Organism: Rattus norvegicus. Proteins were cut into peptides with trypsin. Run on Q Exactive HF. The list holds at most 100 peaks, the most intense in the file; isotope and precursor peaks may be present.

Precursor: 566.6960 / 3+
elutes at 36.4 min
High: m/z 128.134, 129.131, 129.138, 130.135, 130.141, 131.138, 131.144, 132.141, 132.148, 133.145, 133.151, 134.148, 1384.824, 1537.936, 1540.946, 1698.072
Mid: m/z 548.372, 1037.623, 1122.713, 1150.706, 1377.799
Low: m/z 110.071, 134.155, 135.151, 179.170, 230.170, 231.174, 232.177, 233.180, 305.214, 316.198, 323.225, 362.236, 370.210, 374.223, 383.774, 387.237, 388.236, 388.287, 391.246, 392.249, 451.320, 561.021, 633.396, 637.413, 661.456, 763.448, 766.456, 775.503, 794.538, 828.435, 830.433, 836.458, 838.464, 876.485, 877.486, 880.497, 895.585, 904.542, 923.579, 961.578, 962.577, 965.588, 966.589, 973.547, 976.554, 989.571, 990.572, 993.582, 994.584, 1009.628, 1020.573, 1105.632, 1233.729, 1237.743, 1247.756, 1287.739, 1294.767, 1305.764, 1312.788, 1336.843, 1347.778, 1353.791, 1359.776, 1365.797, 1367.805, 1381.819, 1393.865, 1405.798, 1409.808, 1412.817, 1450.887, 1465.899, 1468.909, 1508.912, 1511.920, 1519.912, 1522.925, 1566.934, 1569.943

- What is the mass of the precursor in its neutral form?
  The calculation (m/z − 1.00728) × 3 returns 1697.066 Da.

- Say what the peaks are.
  451.320: y1, 548.372: y2, 661.456: y3, 775.503: y4, 904.542: y5, 1336.843: y6, 362.236: b1, 794.538: b2, 923.579: b3, 1037.623: b4, 1150.706: b5, 1247.756: b6, 895.585: a3, 1009.628: a4, 1122.713: a5, 561.021: p-NH3 3+, 1698.072: p, 305.214: whole tag, 128.134: reporter, 129.131: reporter, 129.138: reporter, 130.135: reporter, 130.141: reporter, 131.138: reporter, 131.144: reporter, 132.141: reporter, 132.148: reporter, 133.145: reporter, 133.151: reporter, 134.148: reporter, 134.155: reporter, 135.151: reporter

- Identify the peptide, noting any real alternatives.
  {"[TMTpro]-GK[TMTpro]ENLPK[TMTpro]": "very strong"}

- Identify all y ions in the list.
  y1, y2, y3, y4, y5 and y6.

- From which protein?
  Phosphatidylinositol-3,5-bisphosphate 3-phosphatase MTMR2 (Mtmr2, A6JN73), residues 529 to 535.

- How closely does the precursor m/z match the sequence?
  Theory gives m/z 566.6959; the error is then +0.3 ppm.

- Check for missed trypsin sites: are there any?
  The chain stayed uncut after K2, which makes 1.